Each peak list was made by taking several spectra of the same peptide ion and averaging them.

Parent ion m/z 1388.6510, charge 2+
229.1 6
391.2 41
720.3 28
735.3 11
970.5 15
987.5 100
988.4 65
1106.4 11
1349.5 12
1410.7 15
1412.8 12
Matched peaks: [(391.2, "y_3 +PFK"), (720.3, "y_6 +NNT"), (987.5, "y_9 +PGL"), (735.3, "b_6"), (1349.5, "b_12"), (970.5, "y_9-NH3"), (1410.7, "y_13-NH3"), (988.4, "y_9 13C")]
Likeliest peptide: ALEEQ[Deamidated]YGGEEELPQTNPGLNNTPFK
Conf.: 50%

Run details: Species sampled: Zea mays. The fragments were produced by HCD. Fragment masses are of low resolution, good to about 0.5 m/z.